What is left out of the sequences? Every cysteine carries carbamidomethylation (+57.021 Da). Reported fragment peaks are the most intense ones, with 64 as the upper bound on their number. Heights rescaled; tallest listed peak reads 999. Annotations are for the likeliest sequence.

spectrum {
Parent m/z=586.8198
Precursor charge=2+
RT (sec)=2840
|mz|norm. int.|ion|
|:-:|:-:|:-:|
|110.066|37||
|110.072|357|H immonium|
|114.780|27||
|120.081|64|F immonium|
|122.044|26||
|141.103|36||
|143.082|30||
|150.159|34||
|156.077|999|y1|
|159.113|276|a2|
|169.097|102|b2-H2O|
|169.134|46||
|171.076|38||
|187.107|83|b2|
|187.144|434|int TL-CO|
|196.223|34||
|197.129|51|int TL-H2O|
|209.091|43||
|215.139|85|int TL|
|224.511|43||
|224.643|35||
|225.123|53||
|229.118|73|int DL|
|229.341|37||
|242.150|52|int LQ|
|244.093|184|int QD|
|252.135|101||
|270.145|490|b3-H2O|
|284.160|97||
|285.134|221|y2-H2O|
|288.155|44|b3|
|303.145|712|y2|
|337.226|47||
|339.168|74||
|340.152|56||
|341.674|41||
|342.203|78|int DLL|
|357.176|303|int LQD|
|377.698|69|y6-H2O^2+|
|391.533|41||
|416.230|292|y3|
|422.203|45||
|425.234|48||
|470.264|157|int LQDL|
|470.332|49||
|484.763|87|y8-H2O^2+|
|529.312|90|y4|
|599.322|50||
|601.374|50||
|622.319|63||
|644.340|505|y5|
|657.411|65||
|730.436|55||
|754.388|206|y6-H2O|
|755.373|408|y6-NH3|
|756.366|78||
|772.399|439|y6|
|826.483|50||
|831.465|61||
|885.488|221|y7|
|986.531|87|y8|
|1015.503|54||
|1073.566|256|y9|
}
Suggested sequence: VSTLQDLLFH
Certainty: secure, 99%
Other candidates: none in contention
Elemental formula: C54H85N13O16; Calculated mass: 1171.6237 Da; Backbone bonds with an ion: 9 of 9; Order taken from the database: none

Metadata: Organism(s): Homo sapiens. Acquired with HCD fragmentation.